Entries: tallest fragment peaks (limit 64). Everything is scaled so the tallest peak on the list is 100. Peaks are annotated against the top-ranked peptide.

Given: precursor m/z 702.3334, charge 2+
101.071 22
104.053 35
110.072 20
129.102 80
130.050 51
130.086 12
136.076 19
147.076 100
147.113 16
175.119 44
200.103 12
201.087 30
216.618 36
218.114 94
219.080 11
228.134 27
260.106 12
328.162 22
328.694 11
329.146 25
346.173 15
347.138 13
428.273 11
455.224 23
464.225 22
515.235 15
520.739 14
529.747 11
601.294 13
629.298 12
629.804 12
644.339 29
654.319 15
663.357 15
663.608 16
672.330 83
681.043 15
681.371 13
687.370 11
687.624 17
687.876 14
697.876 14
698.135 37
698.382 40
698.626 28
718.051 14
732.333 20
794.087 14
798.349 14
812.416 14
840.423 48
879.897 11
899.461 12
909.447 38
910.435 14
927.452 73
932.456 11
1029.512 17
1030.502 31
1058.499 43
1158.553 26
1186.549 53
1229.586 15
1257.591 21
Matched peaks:
- 101.071: imm Q
- 104.053: imm M
- 130.050: y(1)-NH3
- 147.076: y(1)
- 200.103: y(2)-H2O
- 201.087: y(2)-NH3
- 218.114: y(2)
- 219.080: SM internal
- 260.106: MQ internal
- 328.162: y(3)-H2O
- 329.146: y(3)-NH3
- 346.173: y(3)
- 347.138: SMQ internal
- 455.224: b(9)-H2O^2
- 464.225: b(9)^2
- 520.739: b(10)-H2O^2
- 529.747: b(10)^2
- 601.294: b(5)
- 629.298: b(12)^2
- 629.804: b(12)^2+i
- 644.339: a(6)
- 654.319: b(6)-H2O
- 672.330: b(6)
- 732.333: y(7)
- 840.423: b(8)
- 899.461: a(9)
- 909.447: b(9)-H2O
- 910.435: b(9)-NH3
- 927.452: b(9)
- 1030.502: a(10)
- 1058.499: b(10)
- 1158.553: a(11)
- 1186.549: b(11)
- 1229.586: a(12)
- 1257.591: b(12)
Candidate: ELRDSAPASMQAQ
Probability correct: 98%
Modifications: none; Formula: C56H94N18O22S; Calculated mass: 1402.6511 Da; Order not fixed by the main ion series: E1-S5, P7-A8

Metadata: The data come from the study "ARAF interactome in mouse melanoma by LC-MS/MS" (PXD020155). Species sampled: Mus musculus. Cleavage enzyme: trypsin. Setup: Q Exactive HF-X, HCD.